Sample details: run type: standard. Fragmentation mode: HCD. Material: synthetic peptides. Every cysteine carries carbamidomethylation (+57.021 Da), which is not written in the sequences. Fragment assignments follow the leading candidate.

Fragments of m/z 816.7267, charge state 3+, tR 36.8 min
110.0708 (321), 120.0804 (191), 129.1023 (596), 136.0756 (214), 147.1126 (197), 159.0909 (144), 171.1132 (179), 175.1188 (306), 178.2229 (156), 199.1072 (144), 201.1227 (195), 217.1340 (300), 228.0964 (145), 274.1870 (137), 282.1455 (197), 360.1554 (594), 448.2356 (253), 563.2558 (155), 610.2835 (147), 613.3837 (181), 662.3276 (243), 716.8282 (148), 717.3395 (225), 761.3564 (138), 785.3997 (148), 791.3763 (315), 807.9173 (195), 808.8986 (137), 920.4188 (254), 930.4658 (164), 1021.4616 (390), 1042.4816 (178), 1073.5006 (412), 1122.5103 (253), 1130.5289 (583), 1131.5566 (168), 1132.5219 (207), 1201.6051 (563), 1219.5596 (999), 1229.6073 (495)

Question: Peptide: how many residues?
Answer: Length: 22 residues.

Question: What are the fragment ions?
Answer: 175.1188 y_1, 448.2356 y_3, 563.2558 y_4, 662.3276 y_5, 791.3763 y_6, 920.4188 y_7, 1021.4616 y_8, 1122.5103 y_9, 1219.5596 y_10, 610.2835 y_10++, 930.4658 y_16++, 1130.5289 b_11, 1229.6073 b_12, 228.0964 b_3-H2O, 171.1132 int(PT-CO), 199.1072 int(PT)

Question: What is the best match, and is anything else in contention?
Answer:
  SSADLDLRTNGVPTTEEVDCIR (secure, 99%)

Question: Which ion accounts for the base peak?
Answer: The signal at m/z 1219.5596 is annotated y_10: the last 10 residues (PTTEEVDCIR), charge 1+.